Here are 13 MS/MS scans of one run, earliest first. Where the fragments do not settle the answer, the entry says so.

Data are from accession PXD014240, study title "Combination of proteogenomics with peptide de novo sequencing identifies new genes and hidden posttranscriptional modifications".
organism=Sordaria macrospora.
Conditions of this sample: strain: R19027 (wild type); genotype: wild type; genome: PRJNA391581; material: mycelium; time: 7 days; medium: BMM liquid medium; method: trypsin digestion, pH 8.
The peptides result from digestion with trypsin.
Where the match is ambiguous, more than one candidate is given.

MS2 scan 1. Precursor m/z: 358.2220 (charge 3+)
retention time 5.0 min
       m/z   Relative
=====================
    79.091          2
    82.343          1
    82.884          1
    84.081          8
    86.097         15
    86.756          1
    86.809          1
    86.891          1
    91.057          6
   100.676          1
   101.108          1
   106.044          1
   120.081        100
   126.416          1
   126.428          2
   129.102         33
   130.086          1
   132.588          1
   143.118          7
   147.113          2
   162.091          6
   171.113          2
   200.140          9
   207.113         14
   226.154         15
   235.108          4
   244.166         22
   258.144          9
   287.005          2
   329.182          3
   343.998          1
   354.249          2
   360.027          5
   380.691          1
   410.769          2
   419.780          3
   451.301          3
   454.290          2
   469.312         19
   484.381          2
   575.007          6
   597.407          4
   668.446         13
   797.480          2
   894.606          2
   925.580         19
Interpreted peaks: [(120.081, "F immonium"), (129.102, "y1-H2O"), (244.166, "y2"), (469.312, "y4"), (925.580, "y9"), (86.097, "L/I immonium"), (226.154, "y2-H2O"), (207.113, "a2"), (668.446, "y6"), (258.144, "int. SGL"), (200.140, "int. AK"), (84.081, "K-NH3 immonium"), (143.118, "int. GL-CO"), (235.108, "b2"), (597.407, "y5"), (419.780, "y8²⁺"), (329.182, "int. SGLA"), (451.301, "y4-H2O"), (454.290, "y9-H2O²⁺"), (171.113, "int. GL"), (147.113, "y1"), (354.249, "y3-H2O"), (101.108, "K immonium"), (130.086, "y1-NH3")]
First choice: FSGLAKPKPK
Estimated confidence: high
Could also be: nothing close
PTMs: none | Elemental formula: C51H85N13O12 | Explained intensity: 86%

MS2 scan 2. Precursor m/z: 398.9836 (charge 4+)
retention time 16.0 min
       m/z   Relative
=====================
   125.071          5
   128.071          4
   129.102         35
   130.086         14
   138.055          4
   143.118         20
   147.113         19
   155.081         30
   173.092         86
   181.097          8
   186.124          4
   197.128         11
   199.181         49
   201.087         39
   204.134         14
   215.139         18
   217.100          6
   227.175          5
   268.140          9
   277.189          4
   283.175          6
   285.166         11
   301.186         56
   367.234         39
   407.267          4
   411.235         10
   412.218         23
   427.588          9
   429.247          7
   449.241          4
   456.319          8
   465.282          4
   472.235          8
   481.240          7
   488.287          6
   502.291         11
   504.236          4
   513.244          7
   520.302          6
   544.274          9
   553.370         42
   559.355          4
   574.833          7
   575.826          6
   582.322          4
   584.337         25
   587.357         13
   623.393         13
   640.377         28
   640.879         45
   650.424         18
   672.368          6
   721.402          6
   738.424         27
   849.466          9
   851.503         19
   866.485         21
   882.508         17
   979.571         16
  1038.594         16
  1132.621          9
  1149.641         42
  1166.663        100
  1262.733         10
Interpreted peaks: [(1166.663, "y10"), (173.092, "a2"), (301.186, "y3"), (199.181, "int. LI-CO"), (1149.641, "y10-NH3"), (201.087, "b2"), (129.102, "y1-H2O"), (155.081, "int. PG"), (640.377, "y11²⁺"), (412.218, "y4-NH3"), (147.113, "y1"), (882.508, "y8"), (130.086, "y1-NH3"), (204.134, "y2"), (285.166, "int. QR"), (411.235, "y4-H2O"), (1262.733, "y11-NH3"), (544.274, "y5"), (574.833, "y10-H2O²⁺"), (429.247, "y4"), (283.175, "y3-H2O"), (672.368, "y6"), (227.175, "int. LI"), (186.124, "y2-H2O"), (582.322, "int. PLKDQ")]
First choice: AELIQRPLKDQPGK
Estimated confidence: high
Could also be: nothing close
PTMs: none | Elemental formula: C70H121N21O21 | Explained intensity: 56%

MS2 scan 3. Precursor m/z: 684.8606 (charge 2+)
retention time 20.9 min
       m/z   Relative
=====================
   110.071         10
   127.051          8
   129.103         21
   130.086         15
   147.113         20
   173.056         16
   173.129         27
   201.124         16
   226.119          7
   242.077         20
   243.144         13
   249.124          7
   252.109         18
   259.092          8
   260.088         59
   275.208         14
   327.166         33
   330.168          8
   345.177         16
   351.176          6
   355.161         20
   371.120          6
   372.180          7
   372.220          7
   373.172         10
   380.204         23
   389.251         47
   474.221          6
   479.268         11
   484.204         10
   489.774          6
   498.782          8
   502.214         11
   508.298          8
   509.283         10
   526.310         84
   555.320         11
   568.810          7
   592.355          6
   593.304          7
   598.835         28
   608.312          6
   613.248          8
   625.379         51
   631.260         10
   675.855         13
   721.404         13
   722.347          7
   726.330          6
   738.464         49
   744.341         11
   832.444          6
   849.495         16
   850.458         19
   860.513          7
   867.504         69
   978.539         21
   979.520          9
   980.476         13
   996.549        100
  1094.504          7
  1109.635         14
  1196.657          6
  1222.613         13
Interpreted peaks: [(996.549, "y8"), (526.310, "y4"), (867.504, "y7"), (260.088, "b3"), (625.379, "y5"), (738.464, "y6"), (389.251, "y3"), (598.835, "y10²⁺"), (173.129, "int. SL-CO"), (380.204, "int. HNK"), (129.103, "y1-H2O"), (978.539, "y8-H2O"), (147.113, "y1"), (242.077, "b3-H2O"), (355.161, "b4-H2O"), (252.109, "int. HN"), (849.495, "y7-H2O"), (201.124, "int. SL"), (345.177, "a4"), (173.056, "b2"), (130.086, "y1-NH3"), (275.208, "y2"), (1109.635, "y9"), (980.476, "b9"), (243.144, "int. NK"), (1222.613, "b11"), (675.855, "prec-H2O²⁺"), (744.341, "b7"), (502.214, "b5"), (555.320, "y9²⁺"), (509.283, "y4-NH3"), (110.071, "H immonium"), (484.204, "b5-H2O"), (373.172, "b4"), (631.260, "b6"), (979.520, "y8-NH3"), (613.248, "b6-H2O"), (259.092, "int. EE"), (330.168, "int. SLE"), (498.782, "y8²⁺"), (508.298, "y4-H2O"), (1094.504, "b10"), (372.220, "y3-NH3"), (372.180, "int. LEE"), (1196.657, "y10"), (351.176, "int. VHN"), (726.330, "b7-H2O"), (474.221, "a5"), (489.774, "y8-H2O²⁺")]
First choice: GDSLEELVHNKK
Estimated confidence: high
Could also be: nothing close
PTMs: none | Elemental formula: C58H97N17O21 | Explained intensity: 87%

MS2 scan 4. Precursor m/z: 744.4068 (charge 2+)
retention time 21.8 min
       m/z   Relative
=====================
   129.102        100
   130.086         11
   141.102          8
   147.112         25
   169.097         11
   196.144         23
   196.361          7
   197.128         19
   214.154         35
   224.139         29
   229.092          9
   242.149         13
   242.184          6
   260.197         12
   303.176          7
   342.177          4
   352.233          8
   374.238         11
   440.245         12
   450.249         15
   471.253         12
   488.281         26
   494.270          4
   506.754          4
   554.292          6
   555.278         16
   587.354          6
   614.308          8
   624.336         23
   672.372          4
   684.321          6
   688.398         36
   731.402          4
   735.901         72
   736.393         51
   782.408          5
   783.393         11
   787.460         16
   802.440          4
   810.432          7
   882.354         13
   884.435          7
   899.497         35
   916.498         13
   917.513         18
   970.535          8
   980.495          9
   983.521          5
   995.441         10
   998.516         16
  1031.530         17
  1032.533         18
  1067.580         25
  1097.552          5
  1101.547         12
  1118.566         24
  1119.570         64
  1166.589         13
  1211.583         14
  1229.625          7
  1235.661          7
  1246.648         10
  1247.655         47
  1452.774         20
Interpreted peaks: [(129.102, "y1-H2O"), (735.901, "prec-NH3²⁺"), (688.398, "y6"), (214.154, "a2"), (224.139, "b2-H2O"), (488.281, "y4"), (147.112, "y1"), (1118.566, "y10"), (1032.533, "y9+i"), (1031.530, "y9"), (555.278, "b5-NH3"), (787.460, "y7"), (450.249, "y8-NH3²⁺"), (1211.583, "b11-NH3"), (916.498, "y8"), (242.149, "b2"), (260.197, "y2"), (440.245, "b4-NH3"), (1101.547, "y10-NH3"), (471.253, "y4-NH3"), (374.238, "y3"), (130.086, "y1-NH3"), (783.393, "b7-NH3"), (1246.648, "y11"), (229.092, "int. NN"), (352.233, "b3-H2O"), (884.435, "b8-NH3"), (1229.625, "y11-NH3"), (554.292, "b5-H2O"), (587.354, "y5"), (684.321, "b6-NH3"), (242.184, "y2-H2O"), (1097.552, "b10-NH3"), (782.408, "b7-H2O"), (342.177, "b6-H2O²⁺")]
First choice: QLKSDEVTVNNLK
Estimated confidence: high
Could also be: nothing close
PTMs: none | Elemental formula: C63H110N18O23 | Explained intensity: 57%
Looks chimeric with: KAETPSPVSTPAPAPAAEAAGGKK [z=3] - b6 614.308, y8 731.402, y9 802.440, b8 810.432, y10 899.497, b10 998.516, y12 1067.580

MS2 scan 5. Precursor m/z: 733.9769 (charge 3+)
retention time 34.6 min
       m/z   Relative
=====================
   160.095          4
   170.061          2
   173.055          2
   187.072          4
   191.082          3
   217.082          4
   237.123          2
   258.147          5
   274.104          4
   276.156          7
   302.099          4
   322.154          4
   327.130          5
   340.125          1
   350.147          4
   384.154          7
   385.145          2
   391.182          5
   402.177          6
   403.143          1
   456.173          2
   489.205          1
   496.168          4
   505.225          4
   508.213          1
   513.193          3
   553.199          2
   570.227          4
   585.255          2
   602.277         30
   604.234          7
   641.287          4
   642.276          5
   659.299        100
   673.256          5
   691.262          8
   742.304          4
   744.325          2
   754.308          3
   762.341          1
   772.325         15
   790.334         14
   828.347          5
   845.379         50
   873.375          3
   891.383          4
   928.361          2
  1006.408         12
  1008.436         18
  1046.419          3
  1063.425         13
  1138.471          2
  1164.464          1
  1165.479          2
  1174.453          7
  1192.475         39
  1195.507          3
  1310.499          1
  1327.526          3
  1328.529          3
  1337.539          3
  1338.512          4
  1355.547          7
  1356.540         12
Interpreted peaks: [(659.299, "y6"), (845.379, "y7"), (1192.475, "b11"), (602.277, "y5"), (1008.436, "y8"), (772.325, "b7-H2O"), (790.334, "b7"), (1063.425, "b10"), (1006.408, "b9"), (1356.540, "b12+i"), (691.262, "b6"), (1355.547, "b12"), (384.154, "int. GPND"), (276.156, "y2"), (1174.453, "b11-H2O"), (604.234, "b5"), (402.177, "b3"), (642.276, "y6-NH3"), (391.182, "y3"), (828.347, "y7-NH3"), (258.147, "y2-H2O"), (673.256, "b6-H2O"), (327.130, "int. PND"), (187.072, "int. GE"), (302.099, "int. DGE"), (891.383, "b8"), (217.082, "int. TD"), (641.287, "y6-H2O"), (505.225, "y4"), (274.104, "int. TDG"), (350.147, "int. YW"), (322.154, "int. YW-CO"), (1337.539, "b12-H2O"), (873.375, "b8-H2O"), (585.255, "y5-NH3"), (456.173, "int. PNDE"), (237.123, "a2"), (173.055, "int. DG"), (762.341, "a7"), (489.205, "b4"), (340.125, "int. HSD"), (403.143, "int. TDGE")]
First choice: TYHSDSVTDGEYWGPNDEK
Estimated confidence: high
Could also be: nothing close
PTMs: none | Elemental formula: C95H130N24O37 | Explained intensity: 89%

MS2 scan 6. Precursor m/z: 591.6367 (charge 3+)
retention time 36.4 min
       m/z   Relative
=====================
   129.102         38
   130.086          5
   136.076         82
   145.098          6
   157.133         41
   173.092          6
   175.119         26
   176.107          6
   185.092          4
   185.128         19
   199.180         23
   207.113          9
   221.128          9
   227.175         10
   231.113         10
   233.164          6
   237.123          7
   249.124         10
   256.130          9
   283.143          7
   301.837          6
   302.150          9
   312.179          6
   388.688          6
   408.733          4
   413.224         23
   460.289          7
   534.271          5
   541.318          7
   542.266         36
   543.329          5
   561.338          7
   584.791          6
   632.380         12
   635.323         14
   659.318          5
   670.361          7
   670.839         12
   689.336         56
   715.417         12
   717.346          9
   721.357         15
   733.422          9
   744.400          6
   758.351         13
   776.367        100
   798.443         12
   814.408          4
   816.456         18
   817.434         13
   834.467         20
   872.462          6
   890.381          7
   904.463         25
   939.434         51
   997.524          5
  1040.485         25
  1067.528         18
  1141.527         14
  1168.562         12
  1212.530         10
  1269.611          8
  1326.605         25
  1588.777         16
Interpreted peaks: [(136.076, "Y immonium"), (157.133, "a2"), (129.102, "y1-H2O"), (904.463, "y7"), (185.128, "b2"), (1067.528, "y8"), (1588.777, "y13"), (721.357, "y12²⁺"), (635.323, "y10²⁺"), (817.434, "y6"), (1168.562, "y9"), (670.839, "y11²⁺"), (1269.611, "y10"), (670.361, "y5"), (541.318, "y4"), (584.791, "y9²⁺"), (534.271, "y8²⁺"), (130.086, "y1-NH3")]
First choice: ALFTATTYSFETHRK
Estimated confidence: high
Could also be: nothing close
PTMs: none | Elemental formula: C81H121N21O24 | Explained intensity: 34%

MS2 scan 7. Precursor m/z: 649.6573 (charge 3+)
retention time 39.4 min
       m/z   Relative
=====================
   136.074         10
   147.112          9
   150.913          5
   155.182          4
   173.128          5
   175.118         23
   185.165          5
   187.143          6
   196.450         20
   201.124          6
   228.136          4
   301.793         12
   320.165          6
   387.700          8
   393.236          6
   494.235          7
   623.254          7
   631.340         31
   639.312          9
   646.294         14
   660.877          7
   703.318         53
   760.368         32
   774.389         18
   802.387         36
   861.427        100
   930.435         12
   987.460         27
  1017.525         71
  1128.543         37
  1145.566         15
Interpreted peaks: [(861.427, "y7"), (1017.525, "y9"), (703.318, "b7"), (1128.543, "y10-NH3"), (802.387, "b8"), (760.368, "y6"), (631.340, "y5"), (987.460, "b10"), (175.118, "y1"), (774.389, "a8"), (1145.566, "y10"), (646.294, "b6"), (930.435, "b9"), (494.235, "b10²⁺"), (201.124, "int. VT"), (173.128, "int. VT-CO")]
First choice: GRVEGM(ox)GVQGVTEDDILR
Estimated confidence: high
Could also be: nothing close
PTMs: oxidation on M6 | Elemental formula: C79H135N25O30S | Explained intensity: 81%

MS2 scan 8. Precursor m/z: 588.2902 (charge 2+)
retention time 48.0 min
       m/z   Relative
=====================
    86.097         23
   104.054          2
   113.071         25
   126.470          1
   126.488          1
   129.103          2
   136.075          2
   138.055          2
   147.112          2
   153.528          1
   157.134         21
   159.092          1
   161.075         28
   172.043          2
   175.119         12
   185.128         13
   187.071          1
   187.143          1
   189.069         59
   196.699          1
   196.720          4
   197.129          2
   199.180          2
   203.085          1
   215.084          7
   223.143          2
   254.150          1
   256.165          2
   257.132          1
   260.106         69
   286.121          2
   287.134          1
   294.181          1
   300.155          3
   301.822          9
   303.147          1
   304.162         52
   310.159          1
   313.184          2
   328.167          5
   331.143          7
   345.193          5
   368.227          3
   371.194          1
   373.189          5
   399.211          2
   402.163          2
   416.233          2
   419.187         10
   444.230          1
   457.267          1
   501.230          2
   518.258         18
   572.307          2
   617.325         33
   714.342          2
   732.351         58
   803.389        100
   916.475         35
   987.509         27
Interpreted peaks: [(260.106, "b3"), (189.069, "b2"), (916.475, "y8"), (161.075, "a2"), (987.509, "y9"), (175.119, "y1"), (104.054, "M immonium"), (501.230, "b10²⁺")]
First choice: MGAGRGREEGR
Estimated confidence: low
Could also be: nothing close

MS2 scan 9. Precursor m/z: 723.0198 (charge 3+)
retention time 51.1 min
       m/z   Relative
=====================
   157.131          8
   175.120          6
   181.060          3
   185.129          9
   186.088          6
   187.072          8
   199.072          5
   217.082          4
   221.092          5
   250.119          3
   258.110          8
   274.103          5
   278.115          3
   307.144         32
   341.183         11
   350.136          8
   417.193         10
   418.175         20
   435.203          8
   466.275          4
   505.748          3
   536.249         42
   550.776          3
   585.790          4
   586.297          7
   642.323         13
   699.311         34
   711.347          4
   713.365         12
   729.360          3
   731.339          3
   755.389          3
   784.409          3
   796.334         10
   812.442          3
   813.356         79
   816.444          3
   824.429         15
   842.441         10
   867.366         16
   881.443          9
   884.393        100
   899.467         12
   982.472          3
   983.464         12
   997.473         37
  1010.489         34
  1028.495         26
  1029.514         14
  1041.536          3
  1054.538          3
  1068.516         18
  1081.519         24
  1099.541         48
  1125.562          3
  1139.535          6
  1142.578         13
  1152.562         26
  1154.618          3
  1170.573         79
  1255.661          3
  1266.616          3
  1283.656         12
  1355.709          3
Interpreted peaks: [(884.393, "y7"), (813.356, "y6"), (1170.573, "b12"), (1099.541, "b11"), (536.249, "y4"), (997.473, "y8"), (699.311, "y5"), (1010.489, "b10-H2O"), (307.144, "y2"), (1152.562, "b12-H2O"), (1028.495, "b10"), (1081.519, "b11-H2O"), (418.175, "y3-NH3"), (1068.516, "y9"), (867.366, "y7-NH3"), (824.429, "b8-H2O"), (1142.578, "a12"), (899.467, "b9"), (1283.656, "b13"), (417.193, "y3-H2O"), (796.334, "y6-NH3"), (842.441, "b8"), (881.443, "b9-H2O"), (185.129, "int. AL"), (258.110, "int. GEA"), (187.072, "int. GE"), (435.203, "y3"), (186.088, "int. AN"), (1139.535, "y10"), (274.103, "b3"), (199.072, "b2-H2O"), (711.347, "b7-H2O"), (585.790, "b12²⁺"), (217.082, "b2"), (250.119, "int. NY-CO"), (1255.661, "a13"), (278.115, "int. NY"), (729.360, "b7"), (505.748, "b10-H2O²⁺"), (1266.616, "b13-NH3")]
First choice: ESGIGRELGEAALANYTQC(cam)K
Estimated confidence: high
Could also be: nothing close
PTMs: carbamidomethylation on C19 | Elemental formula: C90H147N27O33S | Explained intensity: 85%

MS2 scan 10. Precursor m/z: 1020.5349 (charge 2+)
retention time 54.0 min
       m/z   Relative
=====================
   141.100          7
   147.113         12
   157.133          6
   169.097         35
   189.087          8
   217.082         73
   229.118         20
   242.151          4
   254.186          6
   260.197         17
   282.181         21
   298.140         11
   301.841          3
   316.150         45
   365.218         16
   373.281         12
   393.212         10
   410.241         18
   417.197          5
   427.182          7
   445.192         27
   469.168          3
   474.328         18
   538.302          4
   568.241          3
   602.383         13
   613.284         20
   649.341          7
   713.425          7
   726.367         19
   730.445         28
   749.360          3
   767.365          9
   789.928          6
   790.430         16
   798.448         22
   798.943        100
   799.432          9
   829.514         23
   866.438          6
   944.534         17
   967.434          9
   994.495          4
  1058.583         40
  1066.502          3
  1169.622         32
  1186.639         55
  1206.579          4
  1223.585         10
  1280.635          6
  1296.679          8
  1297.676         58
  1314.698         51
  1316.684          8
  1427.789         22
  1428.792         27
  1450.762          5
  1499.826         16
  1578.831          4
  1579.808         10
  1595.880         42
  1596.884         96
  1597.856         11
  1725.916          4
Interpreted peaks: [(217.082, "b2"), (1297.676, "y11-NH3"), (1186.639, "y10"), (1314.698, "y11"), (316.150, "b3"), (1595.880, "y14"), (1058.583, "y9"), (169.097, "int. PA"), (1169.622, "y10-NH3"), (730.445, "y6"), (1428.792, "y12+i"), (445.192, "b4"), (829.514, "y7"), (1427.789, "y12"), (798.448, "y14²⁺"), (282.181, "int. PAI"), (613.284, "b6"), (229.118, "int. EV"), (726.367, "b7"), (474.328, "y4"), (410.241, "int. PAIQ"), (260.197, "y2"), (944.534, "y8"), (602.383, "y5"), (373.281, "y3"), (147.113, "y1"), (298.140, "b3-H2O"), (189.087, "a2"), (1296.679, "y11-H2O"), (713.425, "y6-NH3"), (649.341, "y11-NH3²⁺"), (427.182, "b4-H2O"), (789.928, "y14-NH3²⁺"), (417.197, "a4"), (538.302, "int. PAIQQ"), (242.151, "int. IQ")]
First choice: SEVEPAIQQNDVQQTLLK
Estimated confidence: high
Could also be: nothing close
PTMs: none | Elemental formula: C87H146N24O32 | Explained intensity: 68%

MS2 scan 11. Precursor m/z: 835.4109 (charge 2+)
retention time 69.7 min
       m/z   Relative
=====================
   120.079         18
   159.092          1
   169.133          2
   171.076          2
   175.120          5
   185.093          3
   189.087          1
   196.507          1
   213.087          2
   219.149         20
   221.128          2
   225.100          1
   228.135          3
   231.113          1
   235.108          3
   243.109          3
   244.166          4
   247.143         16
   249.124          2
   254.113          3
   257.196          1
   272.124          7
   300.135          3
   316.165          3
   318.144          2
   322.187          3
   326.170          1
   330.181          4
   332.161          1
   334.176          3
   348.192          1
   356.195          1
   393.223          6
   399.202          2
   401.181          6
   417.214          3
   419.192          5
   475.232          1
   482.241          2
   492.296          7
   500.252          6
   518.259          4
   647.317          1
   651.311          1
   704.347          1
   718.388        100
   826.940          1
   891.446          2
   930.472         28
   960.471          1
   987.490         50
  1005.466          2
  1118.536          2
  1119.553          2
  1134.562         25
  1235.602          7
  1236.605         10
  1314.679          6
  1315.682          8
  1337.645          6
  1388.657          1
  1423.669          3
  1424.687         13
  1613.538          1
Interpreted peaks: [(718.388, "y6"), (987.490, "y9"), (930.472, "y8"), (1134.562, "y10"), (219.149, "a2"), (120.079, "F immonium"), (247.143, "b2"), (1236.605, "y11+i"), (1235.602, "y11"), (492.296, "y4"), (393.223, "y3"), (175.120, "y1"), (518.259, "b5-H2O"), (235.108, "int. FS"), (334.176, "b3"), (316.165, "b3-H2O"), (322.187, "y2"), (417.214, "y7²⁺"), (1423.669, "y13"), (185.093, "int. PD-CO"), (249.124, "int. TF"), (213.087, "int. PD"), (221.128, "int. TF-CO"), (171.076, "int. ST-H2O"), (326.170, "int. PEV"), (231.113, "int. TF-H2O"), (189.087, "int. ST")]
First choice: VFSTTFGPDPEVAFR
Estimated confidence: fairly high
Could also be: nothing close
PTMs: none | Elemental formula: C78H112N18O23 | Explained intensity: 75%

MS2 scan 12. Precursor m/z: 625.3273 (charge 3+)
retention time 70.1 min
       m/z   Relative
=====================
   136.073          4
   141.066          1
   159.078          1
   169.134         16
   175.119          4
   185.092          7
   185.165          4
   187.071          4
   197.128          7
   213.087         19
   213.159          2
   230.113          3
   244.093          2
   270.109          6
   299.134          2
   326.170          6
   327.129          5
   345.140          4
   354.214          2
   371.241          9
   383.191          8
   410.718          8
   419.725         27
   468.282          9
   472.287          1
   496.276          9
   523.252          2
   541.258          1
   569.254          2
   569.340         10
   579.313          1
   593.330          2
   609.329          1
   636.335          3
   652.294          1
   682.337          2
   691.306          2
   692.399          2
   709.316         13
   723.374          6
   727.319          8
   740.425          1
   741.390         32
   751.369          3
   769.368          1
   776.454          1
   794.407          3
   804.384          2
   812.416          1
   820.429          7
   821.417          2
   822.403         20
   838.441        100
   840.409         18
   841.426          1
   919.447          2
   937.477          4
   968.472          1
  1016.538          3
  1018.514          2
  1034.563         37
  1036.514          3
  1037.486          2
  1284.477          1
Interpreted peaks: [(838.441, "y8"), (1034.563, "y10"), (741.390, "y7"), (419.725, "y8²⁺"), (822.403, "b9-H2O"), (213.087, "int. PD"), (840.409, "b9"), (169.134, "int. PV-CO"), (709.316, "b8-H2O"), (569.340, "y5"), (371.241, "y3"), (496.276, "int. PDLGI"), (383.191, "int. PDLG"), (727.319, "b8"), (410.718, "y8-H2O²⁺"), (197.128, "int. PV"), (185.092, "int. PD-CO"), (820.429, "y8-H2O"), (270.109, "int. PDG"), (723.374, "y7-H2O"), (326.170, "int. PDL"), (327.129, "b4-H2O"), (175.119, "y1"), (345.140, "b4"), (187.071, "b2"), (354.214, "y3-NH3"), (1018.514, "b11-H2O"), (593.330, "int. PDLGIP"), (244.093, "b3"), (919.447, "b10-H2O"), (821.417, "y8-NH3"), (652.294, "b7-H2O"), (159.078, "a2"), (472.287, "y4"), (812.416, "a9"), (609.329, "y6-NH3")]
First choice: ADGTPDLGIPVPDGPTPVR
Estimated confidence: high
Could also be: nothing close
PTMs: none | Elemental formula: C82H132N22O28 | Explained intensity: 86%

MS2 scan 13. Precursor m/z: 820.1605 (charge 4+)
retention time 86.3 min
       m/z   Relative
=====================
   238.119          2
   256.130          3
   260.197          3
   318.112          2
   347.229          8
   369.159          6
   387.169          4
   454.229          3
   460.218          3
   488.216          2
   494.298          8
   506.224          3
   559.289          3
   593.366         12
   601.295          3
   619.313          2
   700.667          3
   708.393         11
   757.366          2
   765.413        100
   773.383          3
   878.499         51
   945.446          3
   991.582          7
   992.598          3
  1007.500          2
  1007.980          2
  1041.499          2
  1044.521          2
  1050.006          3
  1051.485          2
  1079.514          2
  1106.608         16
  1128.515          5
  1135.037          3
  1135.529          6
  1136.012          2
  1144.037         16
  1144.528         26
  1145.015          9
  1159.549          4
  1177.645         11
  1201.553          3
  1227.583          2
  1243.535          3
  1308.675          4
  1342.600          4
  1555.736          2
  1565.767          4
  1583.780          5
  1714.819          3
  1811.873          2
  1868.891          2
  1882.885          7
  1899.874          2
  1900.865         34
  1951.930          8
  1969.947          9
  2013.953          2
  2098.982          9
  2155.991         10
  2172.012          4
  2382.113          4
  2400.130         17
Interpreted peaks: [(765.413, "y7"), (878.499, "y8"), (2400.130, "b23"), (1144.037, "b22²⁺"), (1106.608, "y10"), (593.366, "y5"), (708.393, "y6"), (1177.645, "y11"), (1969.947, "b19"), (1951.930, "b19-H2O"), (494.298, "y4"), (347.229, "y3"), (991.582, "y9"), (369.159, "b4-H2O"), (2382.113, "b23-H2O"), (387.169, "b4"), (2172.012, "b21"), (1159.549, "b11"), (1308.675, "y12"), (945.446, "b9"), (256.130, "int. GPT"), (559.289, "int. PTFNV"), (260.197, "y2"), (460.218, "int. PTFN"), (1811.873, "b17"), (238.119, "int. GPT-H2O"), (318.112, "int. MAD"), (1868.891, "b18"), (1044.521, "b10")]
First choice: MGPTPTFNVVDKGHTTQGTMADLIGDVFSIK
Estimated confidence: high
Could also be: nothing close
PTMs: none | Elemental formula: C144H229N37O46S2 | Explained intensity: 65%